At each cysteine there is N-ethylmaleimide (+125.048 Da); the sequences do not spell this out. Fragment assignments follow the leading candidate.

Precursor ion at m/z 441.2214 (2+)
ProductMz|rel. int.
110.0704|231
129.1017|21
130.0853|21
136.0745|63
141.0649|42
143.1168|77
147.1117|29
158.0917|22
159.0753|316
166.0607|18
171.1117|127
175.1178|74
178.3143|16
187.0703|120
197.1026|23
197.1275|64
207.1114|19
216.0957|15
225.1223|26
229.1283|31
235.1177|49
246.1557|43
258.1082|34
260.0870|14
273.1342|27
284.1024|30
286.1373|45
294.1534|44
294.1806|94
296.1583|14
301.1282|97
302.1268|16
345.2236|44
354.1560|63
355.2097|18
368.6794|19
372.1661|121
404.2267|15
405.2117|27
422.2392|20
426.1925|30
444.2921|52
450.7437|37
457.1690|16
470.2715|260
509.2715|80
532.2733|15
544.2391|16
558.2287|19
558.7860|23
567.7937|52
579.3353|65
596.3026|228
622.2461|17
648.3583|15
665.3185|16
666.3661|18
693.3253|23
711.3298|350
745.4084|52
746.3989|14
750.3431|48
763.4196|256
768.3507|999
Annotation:
  768.35 y7
  711.33 y6
  596.30 y5
  171.11 b2
  294.18 y2
  509.27 y4
  143.12 a2
  750.34 y7-H2O
  286.14 b3
  147.11 y1
  405.21 y3-NH3
  693.33 y6-H2O
  129.10 y1-H2O
  130.09 y1-NH3
  422.24 y3
  404.23 y3-H2O
  216.10 SQ internal
  260.09 GDS internal
Leading candidate: LGDSSQFK (prob. 0.99)
Elemental formula: C38H60N10O14 | Calculated mass: 880.4290 Da | Mass error: -0.9 ppm | Precursor neutral mass: 880.428 Da | Order taken from the database: none

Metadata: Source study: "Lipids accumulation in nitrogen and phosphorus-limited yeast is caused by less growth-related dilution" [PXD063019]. The study covers Yarrowia lipolytica and Rhodotorula toruloides. Proteins were digested with trypsin. Fragmented by HCD.